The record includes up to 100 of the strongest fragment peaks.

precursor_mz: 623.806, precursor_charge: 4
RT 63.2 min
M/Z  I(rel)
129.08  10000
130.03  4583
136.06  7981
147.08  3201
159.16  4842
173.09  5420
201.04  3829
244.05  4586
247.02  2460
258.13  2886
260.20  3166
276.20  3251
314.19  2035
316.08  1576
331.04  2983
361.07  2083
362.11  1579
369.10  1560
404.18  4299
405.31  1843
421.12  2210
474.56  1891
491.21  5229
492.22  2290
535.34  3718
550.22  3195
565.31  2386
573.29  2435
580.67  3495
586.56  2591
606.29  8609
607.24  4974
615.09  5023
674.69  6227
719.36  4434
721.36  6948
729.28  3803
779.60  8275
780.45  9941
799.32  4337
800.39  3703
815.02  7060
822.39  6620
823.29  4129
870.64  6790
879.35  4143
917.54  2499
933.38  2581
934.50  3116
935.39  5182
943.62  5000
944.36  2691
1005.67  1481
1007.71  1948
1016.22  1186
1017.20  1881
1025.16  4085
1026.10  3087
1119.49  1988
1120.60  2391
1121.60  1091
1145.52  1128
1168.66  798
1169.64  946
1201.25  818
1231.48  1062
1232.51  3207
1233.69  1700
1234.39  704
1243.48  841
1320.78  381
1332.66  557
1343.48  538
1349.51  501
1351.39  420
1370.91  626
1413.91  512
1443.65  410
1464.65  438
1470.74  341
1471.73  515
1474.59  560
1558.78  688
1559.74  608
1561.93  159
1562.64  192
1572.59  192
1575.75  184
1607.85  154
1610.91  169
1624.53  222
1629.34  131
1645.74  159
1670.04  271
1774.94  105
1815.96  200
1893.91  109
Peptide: LSDQYEQASTHLWDVLDSKEK, 0.99
Modified residues: none | Theoretical neutral mass: 2491.1867 Da | Backbone bonds with an ion: 17 of 20 | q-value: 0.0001 | From protein: Uncharacterized protein LOC100653491 (caprin1.L, B7ZQZ7) | Organism: Xenopus laevis | Residues whose order the peaks leave open: L1-S2, T10-H11, D14-V15
Assigned peaks:
mz,ion
129.08,y1-H2O
136.06,Imm-Y
147.08,y1
159.16,Imm-W
173.09,a2
201.04,b2
258.13,y2-H2O
276.20,y2
316.08,b3
404.18,y3
491.21,y4
492.22,y4 isotope
586.56,y15^3+
606.29,y5
719.36,y6
779.60,y13^2+
780.45,b13^2+
815.02,y14^2+
879.35,y15^2+
933.38,y8
935.39,b8
943.62,y16^2+
944.36,b16^2+
1025.16,y17^2+
1119.49,y9
1232.51,y10
1233.69,y10 isotope
1243.48,b11-NH3
1470.74,y12

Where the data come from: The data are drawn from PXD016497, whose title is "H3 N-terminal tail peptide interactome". The sample originates from Xenopus laevis. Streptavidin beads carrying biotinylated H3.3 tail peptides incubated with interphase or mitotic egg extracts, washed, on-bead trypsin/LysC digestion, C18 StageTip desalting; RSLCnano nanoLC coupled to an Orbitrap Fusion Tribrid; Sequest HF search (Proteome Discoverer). Sample details: material: egg extract; extract: biotinylated H3.3 N-terminal tail peptide pull-down, streptavidin beads. Digested with trypsin. Note that fragmentation was by HCD. Fragment masses are of low resolution, good to about 0.5 m/z.